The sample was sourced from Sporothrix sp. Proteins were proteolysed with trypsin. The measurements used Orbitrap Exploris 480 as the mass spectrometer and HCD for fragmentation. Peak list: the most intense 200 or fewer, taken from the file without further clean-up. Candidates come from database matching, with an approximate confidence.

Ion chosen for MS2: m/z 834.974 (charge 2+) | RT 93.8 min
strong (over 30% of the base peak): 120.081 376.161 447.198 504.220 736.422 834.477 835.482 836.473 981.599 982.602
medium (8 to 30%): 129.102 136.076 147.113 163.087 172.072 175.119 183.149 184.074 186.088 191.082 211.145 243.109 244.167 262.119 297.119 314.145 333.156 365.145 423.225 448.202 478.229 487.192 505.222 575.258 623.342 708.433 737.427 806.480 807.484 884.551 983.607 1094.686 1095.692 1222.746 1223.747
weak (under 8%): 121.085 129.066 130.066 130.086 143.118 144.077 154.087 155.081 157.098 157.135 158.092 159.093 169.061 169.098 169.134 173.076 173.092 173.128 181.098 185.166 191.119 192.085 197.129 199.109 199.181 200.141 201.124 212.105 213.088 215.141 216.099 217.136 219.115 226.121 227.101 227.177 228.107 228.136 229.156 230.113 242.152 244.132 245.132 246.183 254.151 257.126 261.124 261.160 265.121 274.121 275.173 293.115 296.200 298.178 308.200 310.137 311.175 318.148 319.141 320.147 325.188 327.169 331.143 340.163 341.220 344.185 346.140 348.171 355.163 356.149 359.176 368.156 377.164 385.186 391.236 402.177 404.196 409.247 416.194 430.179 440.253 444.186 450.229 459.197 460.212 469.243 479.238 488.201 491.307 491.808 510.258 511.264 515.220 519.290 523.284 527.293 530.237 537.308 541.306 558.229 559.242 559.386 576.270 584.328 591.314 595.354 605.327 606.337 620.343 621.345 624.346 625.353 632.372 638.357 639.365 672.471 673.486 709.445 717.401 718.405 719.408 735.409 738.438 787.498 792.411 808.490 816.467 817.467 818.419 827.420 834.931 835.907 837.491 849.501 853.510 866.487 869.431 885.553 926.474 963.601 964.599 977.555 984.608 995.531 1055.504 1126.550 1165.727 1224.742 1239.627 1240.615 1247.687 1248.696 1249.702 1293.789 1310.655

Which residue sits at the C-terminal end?
Lysine (K).

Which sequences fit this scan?
[Carbamyl]-FANAGALPPDLSLIVK
Confidence: highly likely, 90%
Not ruled out: -

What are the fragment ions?
y1 147.113
y2 246.183
y5 559.386
y6 672.471
y7 787.498
y8 884.551
y9 981.599
y9++ 491.307
y10 1094.686
y11 1165.727
y12 1222.746
y13 1293.789
b1 191.082
b2 262.119
b3 376.161
b4 447.198
b5 504.220
b6 575.258
b13 1310.655
y1-H2O 129.102
y1-NH3 130.086
y2-NH3 229.156
y9-H2O 963.601
b4-NH3 430.179
b5-NH3 487.192
b6-NH3 558.229
a1 163.087
a3 348.171
internal-AG 129.066
internal-AN-CO 158.092
internal-LS-CO 173.128
internal-LP-CO 183.149
internal-AN 186.088
internal-LI-CO 199.181
internal-LS 201.124
internal-LP 211.145
internal-PD 213.088
internal-LI 227.177
internal-GAL 242.152
internal-NAG 243.109
internal-ANA 257.126
internal-LPP 308.200
internal-ANAG 314.145
internal-LPPD 423.225
internal-PPDLS 510.258
internal-PPDLSL 623.342
immonium F 120.081
immonium F isotope 121.085
b1 isotope 192.085
b3 isotope 377.164
b4 isotope 448.202
y9++ isotope 491.808
b5 isotope 505.222
internal-PPDLS isotope 511.264
internal-PPDLSL isotope 624.346
internal-PPDLSL 2nd isotope 625.353
y8 isotope 885.553
y9-H2O isotope 964.599
y9 isotope 982.602
y9 2nd isotope 983.607
y9 3rd isotope 984.608
y10 isotope 1095.692
y12 isotope 1223.747
y12 2nd isotope 1224.742

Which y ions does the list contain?
y1, y2, y5, y6, y7, y8, y9, y10, y11, y12 and y13.

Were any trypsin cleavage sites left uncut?
Missed cleavages: none.

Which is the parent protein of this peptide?
quinol--cytochrome-c reductase (CYT1, A0ABP0DC46, Sporothrix epigloea), residues 171 to 186.